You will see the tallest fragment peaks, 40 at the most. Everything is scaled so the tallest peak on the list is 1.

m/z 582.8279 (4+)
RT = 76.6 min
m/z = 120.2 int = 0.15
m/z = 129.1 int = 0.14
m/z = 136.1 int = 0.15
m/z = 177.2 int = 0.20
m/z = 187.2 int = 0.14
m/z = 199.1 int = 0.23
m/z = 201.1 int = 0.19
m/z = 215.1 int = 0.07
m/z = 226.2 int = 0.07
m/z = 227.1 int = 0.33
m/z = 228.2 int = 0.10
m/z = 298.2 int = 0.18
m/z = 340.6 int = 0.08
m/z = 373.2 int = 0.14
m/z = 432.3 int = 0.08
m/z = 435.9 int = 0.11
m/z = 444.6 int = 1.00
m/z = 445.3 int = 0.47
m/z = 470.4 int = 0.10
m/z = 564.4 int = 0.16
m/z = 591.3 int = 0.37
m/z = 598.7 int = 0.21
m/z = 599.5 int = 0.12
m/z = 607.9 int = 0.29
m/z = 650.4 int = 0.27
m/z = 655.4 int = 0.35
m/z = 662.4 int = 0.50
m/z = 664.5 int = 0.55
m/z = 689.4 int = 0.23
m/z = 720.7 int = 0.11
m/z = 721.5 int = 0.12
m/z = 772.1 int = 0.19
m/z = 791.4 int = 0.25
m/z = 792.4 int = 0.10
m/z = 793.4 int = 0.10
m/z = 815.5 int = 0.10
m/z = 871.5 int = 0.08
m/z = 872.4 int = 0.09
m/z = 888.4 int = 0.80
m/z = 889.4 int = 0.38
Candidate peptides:
1. VRLEKGESVESLIPEAFAVVR 0.99
PTMs: none | Theoretical neutral mass: 2327.2849 Da | Error: -1.0 ppm | Share of listed intensity explained: 45% | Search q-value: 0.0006 | Neutral mass: 2327.282 Da | Residues whose order the peaks leave open: V1-E10, F17-A18, V19-R21
Explained peaks: 120.2: immonium F, 187.2: y3++, 373.2: y3, 564.4: b10++, 591.3: y5, 607.9: b11++, 655.4: b12-H2O++ or a6, 662.4: y6, 664.5: b12++, 791.4: y7, 792.4: y7 M+1, 888.4: y8, 889.4: y8 M+1

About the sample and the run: The protein sample was treated with trypsin for digestion. Spectra were acquired by HCD fragmentation; the instrument was Orbitrap Fusion. MS2 resolution: low (0.5 m/z tolerance).